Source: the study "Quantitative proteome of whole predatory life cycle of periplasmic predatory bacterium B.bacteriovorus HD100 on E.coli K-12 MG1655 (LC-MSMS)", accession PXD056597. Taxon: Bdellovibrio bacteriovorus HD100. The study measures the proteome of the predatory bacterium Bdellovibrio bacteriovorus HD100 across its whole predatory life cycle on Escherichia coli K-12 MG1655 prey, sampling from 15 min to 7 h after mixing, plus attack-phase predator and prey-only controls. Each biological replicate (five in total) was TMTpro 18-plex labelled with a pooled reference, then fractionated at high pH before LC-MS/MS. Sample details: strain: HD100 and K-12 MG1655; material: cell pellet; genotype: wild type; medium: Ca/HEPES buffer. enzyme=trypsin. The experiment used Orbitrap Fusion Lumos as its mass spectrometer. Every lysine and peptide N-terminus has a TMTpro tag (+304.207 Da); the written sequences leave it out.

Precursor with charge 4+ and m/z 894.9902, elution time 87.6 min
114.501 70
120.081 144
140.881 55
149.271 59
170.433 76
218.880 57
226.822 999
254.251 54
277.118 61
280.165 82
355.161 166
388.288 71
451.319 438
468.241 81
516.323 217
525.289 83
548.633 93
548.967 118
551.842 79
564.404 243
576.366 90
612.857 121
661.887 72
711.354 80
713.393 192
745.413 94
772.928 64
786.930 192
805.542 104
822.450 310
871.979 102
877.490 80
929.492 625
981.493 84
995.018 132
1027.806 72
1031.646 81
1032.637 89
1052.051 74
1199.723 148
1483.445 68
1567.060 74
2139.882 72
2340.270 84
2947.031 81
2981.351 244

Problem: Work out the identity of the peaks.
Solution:
- 451.319: y1 +K
- 564.404: y2 +I
- 805.542: y4 +QI
- 1031.646: y6 +PE
- 516.323: y6++
- 551.842: y7++ +A
- 1199.723: y8 +P
- 612.857: b6++
- 713.393: b8++ +SN
- 786.930: b9++ +F
- 822.450: b10++ +A
- 871.979: b11++ +V
- 929.492: b12++ +D
- 995.018: b13++ +M
- 277.118: internal-FE
- 355.161: internal-PEQ
- 468.241: internal-PEQI
- 120.081: imm. F

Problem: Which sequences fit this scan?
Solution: KEADTASNFAVDMIFEPAPEQIIK
ID confidence: very high

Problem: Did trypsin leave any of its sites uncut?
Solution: After K1; 1 in total.